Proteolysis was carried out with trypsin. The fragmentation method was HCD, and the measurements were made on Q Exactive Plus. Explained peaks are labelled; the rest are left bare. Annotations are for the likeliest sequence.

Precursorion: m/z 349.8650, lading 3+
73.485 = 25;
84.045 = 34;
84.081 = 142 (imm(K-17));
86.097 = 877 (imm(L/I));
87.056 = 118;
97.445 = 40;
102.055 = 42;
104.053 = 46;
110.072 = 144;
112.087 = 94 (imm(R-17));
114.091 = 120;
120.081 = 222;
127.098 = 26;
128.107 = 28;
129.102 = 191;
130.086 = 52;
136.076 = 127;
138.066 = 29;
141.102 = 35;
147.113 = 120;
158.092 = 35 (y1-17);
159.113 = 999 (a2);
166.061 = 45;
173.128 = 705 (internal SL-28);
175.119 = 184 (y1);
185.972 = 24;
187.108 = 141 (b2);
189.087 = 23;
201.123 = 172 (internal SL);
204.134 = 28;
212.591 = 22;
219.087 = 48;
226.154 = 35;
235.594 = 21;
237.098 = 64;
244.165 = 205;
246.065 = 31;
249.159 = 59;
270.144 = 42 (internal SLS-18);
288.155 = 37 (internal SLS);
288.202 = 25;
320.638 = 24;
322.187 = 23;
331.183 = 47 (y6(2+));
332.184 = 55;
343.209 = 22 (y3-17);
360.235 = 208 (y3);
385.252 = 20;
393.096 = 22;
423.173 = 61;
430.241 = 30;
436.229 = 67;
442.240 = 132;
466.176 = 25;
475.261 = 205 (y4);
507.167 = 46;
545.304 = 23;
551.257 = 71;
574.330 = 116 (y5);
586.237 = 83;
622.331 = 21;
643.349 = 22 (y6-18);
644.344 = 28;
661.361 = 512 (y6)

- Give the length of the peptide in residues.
  Residue count: 10.

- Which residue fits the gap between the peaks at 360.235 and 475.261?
  The two peaks differ by 115.026; this matches aspartate (D), residue mass 115.027.

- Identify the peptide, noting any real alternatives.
  SVSLSVDGKR - confident

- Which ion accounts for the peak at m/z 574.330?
  m/z 574.330 represents y5, namely the last 5 residues (VDGKR), charge 1+.

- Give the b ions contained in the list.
  b2.

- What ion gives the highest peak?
  The peak at m/z 159.113 is the ion a2, which here means the first 2 residues (SV), charge 1+, minus CO.

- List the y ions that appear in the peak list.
  y1, y3, y4, y5 and y6.